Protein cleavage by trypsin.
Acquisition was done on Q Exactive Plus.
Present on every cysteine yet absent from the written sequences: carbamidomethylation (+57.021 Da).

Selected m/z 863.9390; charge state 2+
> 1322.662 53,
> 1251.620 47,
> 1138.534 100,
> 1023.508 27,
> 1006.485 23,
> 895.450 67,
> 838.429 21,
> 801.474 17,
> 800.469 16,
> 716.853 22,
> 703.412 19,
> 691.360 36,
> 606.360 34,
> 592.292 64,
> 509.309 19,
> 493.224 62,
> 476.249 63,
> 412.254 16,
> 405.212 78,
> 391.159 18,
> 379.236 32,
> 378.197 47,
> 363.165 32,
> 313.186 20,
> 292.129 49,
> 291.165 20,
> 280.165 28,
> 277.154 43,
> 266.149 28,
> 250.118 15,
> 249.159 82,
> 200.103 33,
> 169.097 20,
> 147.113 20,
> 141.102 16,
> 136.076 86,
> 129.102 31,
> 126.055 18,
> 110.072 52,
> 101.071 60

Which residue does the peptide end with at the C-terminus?
Lysine, symbol K.

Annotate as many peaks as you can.
* 147.113 = y1 +K
* 291.165 = y3 +SG
* 378.197 = y4 +S
* 493.224 = y5 +D
* 592.292 = y6 +V
* 691.360 = y7 +V
* 838.429 = y8 +F
* 895.450 = y9 +G
* 1023.508 = y10 +Q
* 1138.534 = y11 +D
* 1251.620 = y12 +I
* 1322.662 = y13 +A
* 277.154 = b2 +IY
* 405.212 = b3 +Q
* 476.249 = b4 +A
* 129.102 = y1-H2O
* 1006.485 = y10-NH3
* 716.853 = y14-H2O 2+
* 249.159 = a2
* 200.103 = internal-QA
* 292.129 = internal-YQ
* 313.186 = internal-QAI
* 363.165 = internal-YQA
* 101.071 = imm Q
* 136.076 = imm Y

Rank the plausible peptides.
1) IYQAIDQGFVVDSSGK	0.99

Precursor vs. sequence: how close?
Expected m/z 863.9360; deviation +3.5 ppm.

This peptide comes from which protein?
Tyrosinase copper-binding domain-containing protein (5575366, Q16P46), residues 316 to 331 (not unique: other genes encoding it, 1).

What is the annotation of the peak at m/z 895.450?
For m/z 895.450, the assignment is y9: the last 9 residues (GFVVDSSGK), charge 1+.